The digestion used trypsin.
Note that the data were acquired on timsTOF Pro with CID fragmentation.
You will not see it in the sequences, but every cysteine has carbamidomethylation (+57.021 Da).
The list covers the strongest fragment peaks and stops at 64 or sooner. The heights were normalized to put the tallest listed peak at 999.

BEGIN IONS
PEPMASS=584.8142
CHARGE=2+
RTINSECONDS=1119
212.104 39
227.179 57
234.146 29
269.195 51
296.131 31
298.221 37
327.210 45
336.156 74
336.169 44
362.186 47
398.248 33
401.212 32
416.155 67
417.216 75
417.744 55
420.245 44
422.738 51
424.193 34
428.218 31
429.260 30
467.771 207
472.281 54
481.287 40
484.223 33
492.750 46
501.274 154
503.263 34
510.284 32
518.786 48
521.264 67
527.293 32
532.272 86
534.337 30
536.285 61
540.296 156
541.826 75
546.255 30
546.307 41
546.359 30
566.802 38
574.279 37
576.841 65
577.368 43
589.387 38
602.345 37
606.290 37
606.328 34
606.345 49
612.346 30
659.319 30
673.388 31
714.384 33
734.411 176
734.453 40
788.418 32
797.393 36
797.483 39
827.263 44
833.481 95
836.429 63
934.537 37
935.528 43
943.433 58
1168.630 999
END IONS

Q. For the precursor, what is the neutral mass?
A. First m/z − 1.00728, then × 2: 1167.614 Da.

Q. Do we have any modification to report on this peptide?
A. No modifications to list.

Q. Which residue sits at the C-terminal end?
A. It is lysine (K).

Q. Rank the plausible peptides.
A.
- SFTVKADSVSK: 99%

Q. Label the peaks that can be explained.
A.
234.146 y2
420.245 y4
606.328 y6
734.411 y7
833.481 y8
934.537 y9
467.771 y9++
336.156 b3
836.429 b8
417.216 b4-H2O
546.307 b5-NH3
503.263 b10-NH3++
1168.630 prec

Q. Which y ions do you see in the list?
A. y2, y4, y6, y7, y8 and y9.